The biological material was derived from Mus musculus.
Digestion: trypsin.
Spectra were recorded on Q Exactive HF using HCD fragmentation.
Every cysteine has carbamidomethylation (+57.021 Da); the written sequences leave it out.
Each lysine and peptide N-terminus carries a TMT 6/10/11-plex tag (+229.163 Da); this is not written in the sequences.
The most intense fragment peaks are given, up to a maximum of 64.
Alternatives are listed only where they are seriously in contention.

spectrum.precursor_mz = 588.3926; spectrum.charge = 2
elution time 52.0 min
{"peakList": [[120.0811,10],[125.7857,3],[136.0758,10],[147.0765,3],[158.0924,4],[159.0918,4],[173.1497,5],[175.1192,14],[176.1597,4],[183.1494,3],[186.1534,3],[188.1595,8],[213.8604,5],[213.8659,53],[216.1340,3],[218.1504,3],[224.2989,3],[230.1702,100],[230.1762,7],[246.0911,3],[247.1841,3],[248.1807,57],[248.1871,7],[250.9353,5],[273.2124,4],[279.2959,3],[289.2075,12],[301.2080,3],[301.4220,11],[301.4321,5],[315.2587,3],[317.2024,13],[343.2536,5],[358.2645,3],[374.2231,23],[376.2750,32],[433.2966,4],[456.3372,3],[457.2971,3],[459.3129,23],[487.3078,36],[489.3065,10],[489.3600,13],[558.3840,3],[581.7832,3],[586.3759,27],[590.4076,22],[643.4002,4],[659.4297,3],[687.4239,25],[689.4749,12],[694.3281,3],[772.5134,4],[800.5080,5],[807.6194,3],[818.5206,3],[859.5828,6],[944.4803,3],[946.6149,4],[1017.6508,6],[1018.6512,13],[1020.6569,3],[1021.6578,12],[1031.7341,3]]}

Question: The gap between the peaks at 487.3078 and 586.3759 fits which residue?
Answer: The spacing of 99.0681 matches valine (V), whose residue mass is 99.0684.

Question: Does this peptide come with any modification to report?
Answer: Modifications to report: none.

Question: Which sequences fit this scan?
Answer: SGLVTLK
Match confidence: 99%

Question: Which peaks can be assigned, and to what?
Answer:
230.1702 intact tag
289.2075 a1+
317.2024 b1+
358.2645 y1-H2O+
374.2231 b2+
376.2750 y1+
459.3129 a3+
487.3078 b3+
489.3600 y2+
558.3840 a4+
586.3759 b4+
590.4076 y3+
659.4297 a5+
687.4239 b5+
689.4749 y4+
772.5134 a6+
800.5080 b6+
859.5828 y6+

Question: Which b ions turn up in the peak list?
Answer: b1, b2, b3, b4, b5 and b6.